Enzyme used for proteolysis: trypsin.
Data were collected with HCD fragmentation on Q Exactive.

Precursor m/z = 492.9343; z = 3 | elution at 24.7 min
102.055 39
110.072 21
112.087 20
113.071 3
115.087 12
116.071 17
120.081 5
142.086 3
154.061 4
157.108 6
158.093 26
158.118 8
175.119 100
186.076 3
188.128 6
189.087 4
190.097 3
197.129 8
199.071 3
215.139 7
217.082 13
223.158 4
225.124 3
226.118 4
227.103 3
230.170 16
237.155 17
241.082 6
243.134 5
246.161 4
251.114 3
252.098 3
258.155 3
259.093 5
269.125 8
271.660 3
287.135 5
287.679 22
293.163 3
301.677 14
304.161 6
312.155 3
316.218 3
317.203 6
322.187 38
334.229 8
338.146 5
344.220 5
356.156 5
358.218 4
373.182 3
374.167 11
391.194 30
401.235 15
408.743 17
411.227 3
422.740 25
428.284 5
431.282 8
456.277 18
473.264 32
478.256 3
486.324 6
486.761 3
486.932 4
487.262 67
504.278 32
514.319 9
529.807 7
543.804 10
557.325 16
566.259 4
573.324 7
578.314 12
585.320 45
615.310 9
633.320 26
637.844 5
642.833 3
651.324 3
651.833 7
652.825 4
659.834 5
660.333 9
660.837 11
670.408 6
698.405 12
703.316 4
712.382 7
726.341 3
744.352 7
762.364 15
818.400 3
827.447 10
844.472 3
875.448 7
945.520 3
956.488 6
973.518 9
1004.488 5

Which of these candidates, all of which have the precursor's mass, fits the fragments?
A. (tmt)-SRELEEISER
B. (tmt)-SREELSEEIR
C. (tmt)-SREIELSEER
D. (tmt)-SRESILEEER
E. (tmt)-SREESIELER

The peptide is (tmt)-SRELEEISER (A). Matches (b and y ions) = 17 for A, 10 for B, 13 for C, 8 for D and 8 for E.

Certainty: 0.99
Ions assigned:
- y1, 175.119
- y2, 304.161
- y3, 391.194
- y4, 504.278
- y5, 633.320
- y6, 762.364
- y7, 875.448
- y8, 1004.488
- b1, 317.203
- b2^2, 237.155
- b3^2, 301.677
- b4^2, 358.218
- b5, 844.472
- b5^2, 422.740
- b6, 973.518
- b6^2, 487.262
- b7^2, 543.804
- y1-18, 157.108
- y1-17, 158.093
- y2-17, 287.135
- y3-18, 373.182
- y3-17, 374.167
- y5-18, 615.310
- y6-18, 744.352
- b2-17, 456.277
- b3-17, 585.320
- b3-17^2, 293.163
- b4-17, 698.405
- b5-17, 827.447
- b6-17, 956.488
- b6-18^2, 478.256
- b8-18^2, 578.314
- b9-18^2, 642.833
- a6, 945.520
- parent-18^3, 486.932
- internal SE-28, 189.087
- internal SE-18, 199.071
- internal EL-28, 215.139
- internal SE, 217.082
- internal EL-18, 225.124
- internal EE-18, 241.082
- internal EL, 243.134
- internal EE, 259.093
- Imm-E, 102.055
- Imm-R-17, 112.087
- cleaved tag, 230.170